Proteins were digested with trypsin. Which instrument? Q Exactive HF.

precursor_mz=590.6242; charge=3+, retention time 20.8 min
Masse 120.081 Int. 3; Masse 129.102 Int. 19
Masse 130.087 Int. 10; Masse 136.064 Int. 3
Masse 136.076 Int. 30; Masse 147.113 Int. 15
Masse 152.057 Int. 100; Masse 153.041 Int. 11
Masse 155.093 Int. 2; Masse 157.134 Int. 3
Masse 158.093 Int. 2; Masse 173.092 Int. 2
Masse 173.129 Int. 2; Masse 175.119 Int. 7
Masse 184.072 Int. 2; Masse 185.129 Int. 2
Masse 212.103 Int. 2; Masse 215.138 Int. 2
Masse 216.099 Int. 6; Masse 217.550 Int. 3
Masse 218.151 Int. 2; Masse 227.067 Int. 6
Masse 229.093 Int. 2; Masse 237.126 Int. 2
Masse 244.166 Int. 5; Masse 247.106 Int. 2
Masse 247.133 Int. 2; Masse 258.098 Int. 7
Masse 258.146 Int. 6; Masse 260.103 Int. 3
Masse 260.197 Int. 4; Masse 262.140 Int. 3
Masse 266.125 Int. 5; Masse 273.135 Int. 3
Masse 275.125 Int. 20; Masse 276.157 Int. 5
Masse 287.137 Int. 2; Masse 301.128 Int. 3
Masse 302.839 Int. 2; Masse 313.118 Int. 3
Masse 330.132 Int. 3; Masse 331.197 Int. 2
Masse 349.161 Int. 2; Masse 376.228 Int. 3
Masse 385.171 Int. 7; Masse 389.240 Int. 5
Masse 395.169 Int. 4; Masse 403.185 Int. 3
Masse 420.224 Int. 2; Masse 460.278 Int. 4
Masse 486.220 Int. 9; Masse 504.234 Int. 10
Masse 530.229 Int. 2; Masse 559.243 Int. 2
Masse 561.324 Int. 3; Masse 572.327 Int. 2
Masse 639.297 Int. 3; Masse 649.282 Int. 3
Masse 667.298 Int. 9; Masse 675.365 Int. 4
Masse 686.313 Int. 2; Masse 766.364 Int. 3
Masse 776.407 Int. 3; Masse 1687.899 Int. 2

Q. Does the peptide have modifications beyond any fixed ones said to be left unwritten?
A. Nope.

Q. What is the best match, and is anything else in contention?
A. HHQTYVNNTNTALEK
Confidence: very strong

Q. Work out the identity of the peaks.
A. y1 (147.11), y2 (276.16), y3 (389.24), y4 (460.28), y5 (561.32), y6 (675.37), y7 (776.41), b2 (275.13), b3 (403.19), b4 (504.23), b5 (667.30), b6 (766.36), y1-18 (129.10), y1-17 (130.09), y2-18 (258.15), b3-18 (385.17), b4-18 (486.22), b5-18 (649.28), a2 (247.13), a5 (639.30), int. NTA (287.14), imm(Y) (136.08)

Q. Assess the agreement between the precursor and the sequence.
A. Error in ppm: +0.9 (calculated m/z 590.6237).

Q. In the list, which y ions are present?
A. y1, y2, y3, y4, y5, y6 and y7.

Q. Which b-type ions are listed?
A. b2, b3, b4, b5 and b6.